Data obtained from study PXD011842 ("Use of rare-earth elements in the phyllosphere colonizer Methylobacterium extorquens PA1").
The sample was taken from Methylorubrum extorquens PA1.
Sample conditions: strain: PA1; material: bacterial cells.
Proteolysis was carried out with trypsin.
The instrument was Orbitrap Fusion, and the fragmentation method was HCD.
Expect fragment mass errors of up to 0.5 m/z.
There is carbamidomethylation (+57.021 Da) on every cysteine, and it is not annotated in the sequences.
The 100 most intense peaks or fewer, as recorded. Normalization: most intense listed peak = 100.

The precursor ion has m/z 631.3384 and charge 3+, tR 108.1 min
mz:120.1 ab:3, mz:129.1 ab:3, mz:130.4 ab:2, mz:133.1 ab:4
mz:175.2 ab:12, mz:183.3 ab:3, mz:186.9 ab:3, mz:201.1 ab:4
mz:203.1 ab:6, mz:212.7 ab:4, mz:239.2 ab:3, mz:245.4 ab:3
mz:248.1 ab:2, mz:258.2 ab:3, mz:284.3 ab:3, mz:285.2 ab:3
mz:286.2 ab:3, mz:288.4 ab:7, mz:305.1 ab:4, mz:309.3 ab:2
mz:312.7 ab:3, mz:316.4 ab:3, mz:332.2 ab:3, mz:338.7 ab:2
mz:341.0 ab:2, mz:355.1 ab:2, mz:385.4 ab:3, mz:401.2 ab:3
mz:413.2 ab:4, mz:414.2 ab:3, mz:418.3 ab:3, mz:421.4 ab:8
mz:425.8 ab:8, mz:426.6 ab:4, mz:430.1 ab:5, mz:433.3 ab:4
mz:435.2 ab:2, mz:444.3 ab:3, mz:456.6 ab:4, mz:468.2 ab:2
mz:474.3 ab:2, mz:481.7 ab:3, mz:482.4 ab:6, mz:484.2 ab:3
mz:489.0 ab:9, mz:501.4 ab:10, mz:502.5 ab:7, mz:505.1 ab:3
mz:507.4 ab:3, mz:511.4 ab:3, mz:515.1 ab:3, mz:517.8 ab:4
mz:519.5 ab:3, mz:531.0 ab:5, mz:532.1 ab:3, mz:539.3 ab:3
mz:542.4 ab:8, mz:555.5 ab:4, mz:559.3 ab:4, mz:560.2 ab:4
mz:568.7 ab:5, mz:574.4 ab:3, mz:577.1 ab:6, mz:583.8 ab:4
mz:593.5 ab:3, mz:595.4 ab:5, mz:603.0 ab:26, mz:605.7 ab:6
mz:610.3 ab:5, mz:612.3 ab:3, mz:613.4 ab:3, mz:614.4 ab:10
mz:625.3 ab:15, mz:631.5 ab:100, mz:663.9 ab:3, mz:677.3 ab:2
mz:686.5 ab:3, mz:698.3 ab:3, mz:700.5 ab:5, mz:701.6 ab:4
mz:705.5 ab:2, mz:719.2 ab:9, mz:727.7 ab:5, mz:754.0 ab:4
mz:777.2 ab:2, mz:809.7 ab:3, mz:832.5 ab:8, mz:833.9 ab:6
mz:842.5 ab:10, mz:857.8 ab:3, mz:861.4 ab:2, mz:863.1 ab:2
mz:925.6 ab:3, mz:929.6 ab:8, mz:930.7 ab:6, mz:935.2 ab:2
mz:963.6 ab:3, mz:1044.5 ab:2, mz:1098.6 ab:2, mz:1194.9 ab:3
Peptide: VMSTAQTMISDLLNVIR
Certainty: high
Formula: C80H142N22O26S2
Mass error: +1.4 ppm
Intensity explained: 15%
Observed mass: 1890.993 Da
Residues the ladder does not order: V1-M8, D11-L12, N14-I16
Labelled peaks:
ion	m/z
parent-H2O³⁺	625.3
y1	175.2
y5	614.4
y7	842.5
y4	501.4
b8²⁺	425.8
y8	929.6
b9²⁺	482.4
b4-H2O	401.2